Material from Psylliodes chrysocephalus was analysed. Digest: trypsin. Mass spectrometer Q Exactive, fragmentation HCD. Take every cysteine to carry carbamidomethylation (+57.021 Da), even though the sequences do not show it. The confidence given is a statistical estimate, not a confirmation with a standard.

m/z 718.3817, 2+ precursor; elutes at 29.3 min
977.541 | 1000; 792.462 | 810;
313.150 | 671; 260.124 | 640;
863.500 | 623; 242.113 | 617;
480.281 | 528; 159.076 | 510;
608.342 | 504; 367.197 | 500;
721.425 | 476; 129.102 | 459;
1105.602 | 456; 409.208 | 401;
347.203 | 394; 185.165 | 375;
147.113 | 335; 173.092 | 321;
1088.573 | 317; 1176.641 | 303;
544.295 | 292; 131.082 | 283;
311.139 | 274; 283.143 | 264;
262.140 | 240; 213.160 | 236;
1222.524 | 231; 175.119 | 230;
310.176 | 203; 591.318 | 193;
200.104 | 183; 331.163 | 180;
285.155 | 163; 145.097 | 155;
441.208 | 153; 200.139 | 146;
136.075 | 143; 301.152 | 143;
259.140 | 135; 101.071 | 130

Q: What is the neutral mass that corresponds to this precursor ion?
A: Using (m/z − 1.00728) × 2, the mass is 1434.749 Da.

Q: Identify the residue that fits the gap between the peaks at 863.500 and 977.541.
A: The spacing of 114.041 matches asparagine (N), whose residue mass is 114.043.

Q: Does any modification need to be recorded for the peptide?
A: No, nothing to report.

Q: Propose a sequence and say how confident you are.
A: SATAQNAAIQLGYK
P(correct): 99%

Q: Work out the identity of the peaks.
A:
147.113  y1
310.176  y2
367.197  y3
480.281  y4
608.342  y5
721.425  y6
792.462  y7
863.500  y8
977.541  y9
1105.602  y10
1176.641  y11
159.076  b2
260.124  b3
331.163  b4
129.102  y1-H2O
591.318  y5-NH3
1088.573  y10-NH3
242.113  b3-H2O
313.150  b4-H2O
441.208  b5-H2O
131.082  a2
145.097  internal-AT-CO
173.092  internal-AT
200.104  internal-AQ
283.143  internal-TAQ-H2O
301.152  internal-TAQ
101.071  Q immonium
136.075  Y immonium

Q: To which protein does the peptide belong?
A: Rhodanese domain-containing protein (PSYICH_LOCUS12468, A0A9P0D5L8), residues 137 to 150.

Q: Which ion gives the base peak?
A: m/z 977.541, ion y9, the last 9 residues (NAAIQLGYK), charge 1+.